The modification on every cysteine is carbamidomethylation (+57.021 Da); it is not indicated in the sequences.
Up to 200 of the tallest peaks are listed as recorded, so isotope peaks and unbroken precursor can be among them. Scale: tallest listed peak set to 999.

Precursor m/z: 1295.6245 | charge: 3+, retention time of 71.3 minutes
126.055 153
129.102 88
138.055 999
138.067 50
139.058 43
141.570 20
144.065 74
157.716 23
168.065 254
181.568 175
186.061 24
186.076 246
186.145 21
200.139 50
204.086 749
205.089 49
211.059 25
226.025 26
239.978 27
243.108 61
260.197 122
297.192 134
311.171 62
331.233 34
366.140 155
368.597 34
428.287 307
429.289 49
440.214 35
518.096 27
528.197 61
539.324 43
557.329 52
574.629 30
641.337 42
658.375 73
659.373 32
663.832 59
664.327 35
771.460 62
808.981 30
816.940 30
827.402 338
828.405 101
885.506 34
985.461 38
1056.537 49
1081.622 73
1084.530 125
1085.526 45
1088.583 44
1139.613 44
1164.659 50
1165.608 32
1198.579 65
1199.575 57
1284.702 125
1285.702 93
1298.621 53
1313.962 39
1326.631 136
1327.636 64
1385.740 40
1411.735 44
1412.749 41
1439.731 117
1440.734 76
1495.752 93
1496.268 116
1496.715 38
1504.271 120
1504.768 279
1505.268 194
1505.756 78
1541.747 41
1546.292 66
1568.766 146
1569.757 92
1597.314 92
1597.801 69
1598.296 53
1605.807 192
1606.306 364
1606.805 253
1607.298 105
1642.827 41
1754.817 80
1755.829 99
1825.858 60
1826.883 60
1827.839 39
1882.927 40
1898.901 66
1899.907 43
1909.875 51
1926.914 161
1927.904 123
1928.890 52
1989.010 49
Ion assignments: oxonium HexNAc fragment (138.055), oxonium HexNAc (204.086), Y1++ 13C (1606.306), b7 (827.402), y4 (428.287), Y0++ 13C (1504.768), oxonium HexNAc-2H2O (168.065), Y1++ 13C2 (1606.805), oxonium HexNAc-H2O (186.076), Y0++ 13C2 (1505.268), Y1++ (1605.807), b18 (1926.914), oxonium HexHexNAc (366.140), b14 (1568.766), b12 (1326.631), internal-PAK (297.192), b10 (1084.530), b18 13C (1927.904), y2 (260.197), Y0++ (1504.271), b13 (1439.731), Y1++ 13C3 (1607.298), b7 13C (828.405), b16 13C (1755.829), b14 13C (1569.757), b16 (1754.817), b13 13C (1440.734), oxonium HexNAc fragment (144.065), y10 (1081.622), y6 (658.375), b11 (1198.579), b12 13C (1327.636), internal-PVN (311.171), y7 (771.460), b2 (243.108), oxonium Hex2HexNAc (528.197), b17 (1825.858), b12++ (663.832), b11 13C (1199.575), y5 (557.329), b18-NH3 (1909.875), internal-AK (200.139), y11-H2O (1164.659), oxonium HexNAc 13C (205.089), a10 (1056.537), y4 13C (429.289), b10 13C (1085.526), a13 (1411.735), oxonium HexNAc fragment 13C (139.058), y5-H2O (539.324), b5 (641.337), a13 13C (1412.749), b9 (985.461), y8 (885.506), y3 (331.233), y6 13C (659.373)
Peptide candidates:
#1 NQELRADGTVNQIEGEATPVNLTEPAKL carrying about 876 Da of N-glycan of unsettled composition, taking the precursor as the M+1 isotope peak, fairly high

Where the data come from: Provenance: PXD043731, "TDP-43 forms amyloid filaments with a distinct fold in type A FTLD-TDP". Sample organism: Homo sapiens. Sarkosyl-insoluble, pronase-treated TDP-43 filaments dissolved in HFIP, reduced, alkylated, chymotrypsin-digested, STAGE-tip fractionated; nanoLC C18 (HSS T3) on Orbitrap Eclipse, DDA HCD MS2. Protein digestion was performed with chymotrypsin. Instrument used: Orbitrap Eclipse. Fragmentation used: HCD.